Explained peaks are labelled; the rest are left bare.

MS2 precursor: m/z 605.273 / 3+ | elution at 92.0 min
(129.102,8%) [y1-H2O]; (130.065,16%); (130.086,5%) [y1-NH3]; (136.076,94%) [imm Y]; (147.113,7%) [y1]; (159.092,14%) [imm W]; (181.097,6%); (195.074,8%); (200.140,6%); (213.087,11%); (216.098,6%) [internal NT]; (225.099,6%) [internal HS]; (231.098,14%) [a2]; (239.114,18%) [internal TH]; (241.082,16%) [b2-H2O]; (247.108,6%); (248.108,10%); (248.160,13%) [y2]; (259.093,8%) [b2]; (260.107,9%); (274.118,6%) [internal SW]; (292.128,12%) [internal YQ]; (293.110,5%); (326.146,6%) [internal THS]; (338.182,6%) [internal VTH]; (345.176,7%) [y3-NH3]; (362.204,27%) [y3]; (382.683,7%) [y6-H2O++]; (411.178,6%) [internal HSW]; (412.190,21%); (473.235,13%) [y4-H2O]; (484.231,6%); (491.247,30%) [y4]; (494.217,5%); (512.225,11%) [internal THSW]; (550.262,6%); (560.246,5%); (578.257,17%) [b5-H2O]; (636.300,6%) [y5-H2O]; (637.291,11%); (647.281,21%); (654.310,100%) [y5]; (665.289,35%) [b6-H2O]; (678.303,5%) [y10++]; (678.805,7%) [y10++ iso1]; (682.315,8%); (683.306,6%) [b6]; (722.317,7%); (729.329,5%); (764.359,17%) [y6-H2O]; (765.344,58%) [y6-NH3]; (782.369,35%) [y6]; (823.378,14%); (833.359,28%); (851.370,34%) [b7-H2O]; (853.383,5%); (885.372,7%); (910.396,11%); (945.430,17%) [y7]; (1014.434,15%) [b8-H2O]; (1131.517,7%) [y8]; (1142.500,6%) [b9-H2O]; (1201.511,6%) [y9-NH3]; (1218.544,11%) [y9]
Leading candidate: EEVTHSWYQYENTK
How sure: 0.99
Mods: none | Elemental formula: C81H112N20O28 | Calculated monoisotopic mass: 1812.7955 Da | Intensity explained: 75% | Bonds covered: 11 of 13 | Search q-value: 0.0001 | Species: Helicobacter pylori | Order not shown by the fragments: V3-T4

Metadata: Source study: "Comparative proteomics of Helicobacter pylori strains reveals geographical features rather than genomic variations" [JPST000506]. Proteolytic enzyme: trypsin.